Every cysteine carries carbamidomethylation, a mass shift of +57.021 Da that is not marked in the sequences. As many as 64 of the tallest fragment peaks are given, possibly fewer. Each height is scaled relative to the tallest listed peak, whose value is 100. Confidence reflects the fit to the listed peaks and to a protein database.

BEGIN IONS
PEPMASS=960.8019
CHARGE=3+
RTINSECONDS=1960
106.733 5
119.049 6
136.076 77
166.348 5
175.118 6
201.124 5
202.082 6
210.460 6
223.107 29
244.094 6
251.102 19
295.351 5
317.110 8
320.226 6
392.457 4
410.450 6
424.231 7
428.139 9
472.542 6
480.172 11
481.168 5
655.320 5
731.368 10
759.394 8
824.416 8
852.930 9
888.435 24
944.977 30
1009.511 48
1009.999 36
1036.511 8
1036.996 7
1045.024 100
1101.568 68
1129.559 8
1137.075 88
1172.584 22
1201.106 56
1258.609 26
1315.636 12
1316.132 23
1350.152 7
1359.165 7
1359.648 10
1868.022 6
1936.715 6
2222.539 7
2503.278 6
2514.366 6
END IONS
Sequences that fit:
#1 YSNDGAALAELEEQAASANKPNFRGTR, probability 99%
Modifications: none; Calculated monoisotopic mass: 2879.3798 Da; Precursor error: +1.4 ppm; Neutral mass: 2879.384 Da; Order taken from the database: Q14-K20, P21-T26
Peaks accounted for: 136.076 Imm-Y, 175.118 y1, 202.082 internal SN, 223.107 a2, 251.102 b2, 317.110 internal SND, 424.231 y7(2+), 480.172 b4, 759.394 y14(2+), 888.435 y16(2+), 944.977 y17(2+), 1009.511 y18(2+), 1036.511 y19-17(2+), 1045.024 y19(2+), 1101.568 y20(2+), 1137.075 y21(2+), 1172.584 y22(2+), 1201.106 y23(2+), 1258.609 y24(2+), 1315.636 y25(2+), 1316.132 y25(2+) M+1, 1350.152 y26-18(2+), 1359.165 y26(2+)

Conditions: Biological source: Homo sapiens. Recorded for this sample: material: ejaculated spermatozoa. Proteins were cut into peptides with trypsin. Fragmented using HCD.